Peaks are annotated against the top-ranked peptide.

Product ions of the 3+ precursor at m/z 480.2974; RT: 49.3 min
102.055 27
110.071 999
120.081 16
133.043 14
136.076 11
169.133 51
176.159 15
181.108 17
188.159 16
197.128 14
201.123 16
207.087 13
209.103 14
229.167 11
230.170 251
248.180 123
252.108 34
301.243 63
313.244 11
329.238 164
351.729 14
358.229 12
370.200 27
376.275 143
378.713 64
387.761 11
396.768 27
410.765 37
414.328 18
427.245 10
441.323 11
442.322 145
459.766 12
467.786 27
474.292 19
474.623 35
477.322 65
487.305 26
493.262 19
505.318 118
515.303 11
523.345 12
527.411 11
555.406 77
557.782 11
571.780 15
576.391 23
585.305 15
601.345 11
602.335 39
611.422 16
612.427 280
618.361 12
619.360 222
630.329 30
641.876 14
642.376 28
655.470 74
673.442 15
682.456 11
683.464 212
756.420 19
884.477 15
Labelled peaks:
376.275	y1
505.318	y2
619.360	y3
756.420	y4
378.713	y4++
884.477	y6
329.238	b1
442.322	b2
555.406	b3
612.427	b4
683.464	b5
410.765	b6++
467.786	b7++
487.305	y2-H2O
601.345	y3-H2O
602.335	y3-NH3
370.200	y4-NH3++
301.243	a1
414.328	a2
527.411	a3
655.470	a5
474.292	prec-H2O+++
474.623	prec-NH3+++
181.108	int(AH-CO)
209.103	int(AH)
252.108	int(HN)
102.055	E immonium
110.071	H immonium
230.170	intact tag
Best hit: (+229.16)-VILGAHNEK(+229.16) (confidence 99%)
Precursor mass error: -0.4 ppm
Precursor neutral mass: 1437.870 Da

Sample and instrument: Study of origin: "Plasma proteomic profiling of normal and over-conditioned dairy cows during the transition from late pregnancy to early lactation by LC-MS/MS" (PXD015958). The sample was obtained from Bos taurus. The sample: strain: Holstein; material: blood plasma. Protein digestion was performed with trypsin. Instrument for these spectra: Q Exactive Plus.